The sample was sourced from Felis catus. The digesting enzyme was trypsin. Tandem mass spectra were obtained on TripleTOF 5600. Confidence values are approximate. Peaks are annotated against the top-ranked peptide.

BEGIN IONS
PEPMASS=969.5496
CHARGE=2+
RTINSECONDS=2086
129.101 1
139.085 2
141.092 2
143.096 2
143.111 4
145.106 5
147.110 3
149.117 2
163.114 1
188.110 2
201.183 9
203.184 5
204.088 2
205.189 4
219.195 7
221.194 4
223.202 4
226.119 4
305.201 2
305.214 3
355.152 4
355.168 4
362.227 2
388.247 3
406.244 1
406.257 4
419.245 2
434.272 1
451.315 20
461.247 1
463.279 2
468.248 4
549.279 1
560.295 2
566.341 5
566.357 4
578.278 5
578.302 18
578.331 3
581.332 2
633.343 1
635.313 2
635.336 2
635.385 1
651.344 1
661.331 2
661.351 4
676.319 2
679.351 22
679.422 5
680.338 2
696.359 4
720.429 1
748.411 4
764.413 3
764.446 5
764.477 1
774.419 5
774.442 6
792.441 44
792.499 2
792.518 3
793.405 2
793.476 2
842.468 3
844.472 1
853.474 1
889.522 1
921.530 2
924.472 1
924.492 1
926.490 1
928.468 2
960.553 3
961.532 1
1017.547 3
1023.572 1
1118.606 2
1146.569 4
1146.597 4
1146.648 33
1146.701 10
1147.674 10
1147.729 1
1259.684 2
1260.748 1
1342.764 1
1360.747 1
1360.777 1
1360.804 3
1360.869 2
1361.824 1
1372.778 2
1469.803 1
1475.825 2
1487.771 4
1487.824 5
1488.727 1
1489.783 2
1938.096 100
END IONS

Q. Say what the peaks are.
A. 451.315 y1+, 566.341 y2+, 679.422 y3+, 792.518 y4+, 1146.648 y7+, 1360.804 y9+, 1475.825 y10+, 406.257 b1+, 463.279 b2+, 578.302 b3+, 679.351 b4+, 792.441 b5+, 1017.547 b7+, 1146.597 b8+, 1259.684 b9+, 1372.778 b10+, 1487.771 b11+, 1342.764 y9-H2O+, 560.295 b3-H2O+, 661.351 b4-H2O+, 774.419 b5-H2O+, 1469.803 b11-H2O+, 764.446 a5+, 960.553 p-H2O++, 1938.096 p+

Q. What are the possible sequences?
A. [+304.2054]-TGDTIPQELLDK[+304.2054]
Certainty: very strong

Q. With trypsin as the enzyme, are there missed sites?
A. Zero missed sites.

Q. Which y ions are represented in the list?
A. y1, y2, y3, y4, y7, y9 and y10.